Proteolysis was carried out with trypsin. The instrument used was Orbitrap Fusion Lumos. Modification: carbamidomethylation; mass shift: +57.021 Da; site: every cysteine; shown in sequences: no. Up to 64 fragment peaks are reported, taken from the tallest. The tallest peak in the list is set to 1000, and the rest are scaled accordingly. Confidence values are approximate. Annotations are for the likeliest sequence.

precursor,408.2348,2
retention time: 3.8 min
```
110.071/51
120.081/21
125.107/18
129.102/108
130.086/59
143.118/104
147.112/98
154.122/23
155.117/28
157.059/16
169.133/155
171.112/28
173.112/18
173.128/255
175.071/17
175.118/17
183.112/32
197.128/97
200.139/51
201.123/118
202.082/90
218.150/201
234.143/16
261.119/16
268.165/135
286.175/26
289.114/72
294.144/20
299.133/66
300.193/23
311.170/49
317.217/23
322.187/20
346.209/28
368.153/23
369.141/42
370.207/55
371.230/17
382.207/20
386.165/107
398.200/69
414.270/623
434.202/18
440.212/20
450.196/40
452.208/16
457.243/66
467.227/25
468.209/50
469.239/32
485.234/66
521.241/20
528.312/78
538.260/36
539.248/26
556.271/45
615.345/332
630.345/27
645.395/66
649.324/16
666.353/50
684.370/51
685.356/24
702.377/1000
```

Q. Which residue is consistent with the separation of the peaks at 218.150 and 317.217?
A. For a gap of 99.067, the match is valine (V), with residue mass 99.068.

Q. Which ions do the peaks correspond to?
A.
y1+: 147.112
y2+: 218.150
y3+: 317.217
y4+: 414.270
y5+: 528.312
y6+: 615.345
y7+: 702.377
b2+: 201.123
y1-H2O+: 129.102
y1-NH3+: 130.086
y2-H2O+: 200.139
y3-NH3+: 300.193
y7-H2O+: 684.370
y7-NH3+: 685.356
b2-H2O+: 183.112
a2+: 173.128
int. VA-CO: 143.118
int. SS-H2O: 157.059
int. PV-CO: 169.133
int. VA: 171.112
int. SS: 175.071
int. PV: 197.128
int. SN: 202.082
int. PVA: 268.165
int. SSN: 289.114
int. SNP: 299.133
int. NPV: 311.170
int. NPVA: 382.207
int. SSNP: 386.165
int. SNPV: 398.200

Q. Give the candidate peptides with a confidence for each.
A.
1) ISSNPVAK [almost certain, 99%]

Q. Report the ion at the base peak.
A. That's y7+ at m/z 702.377, in other words the last 7 residues (SSNPVAK), charge 1+.

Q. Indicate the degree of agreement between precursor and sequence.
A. The error is +0.2 ppm, given a calculated m/z of 408.2347.

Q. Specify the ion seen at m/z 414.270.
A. What appears at m/z 414.270 is y4+, namely the last 4 residues (PVAK), charge 1+.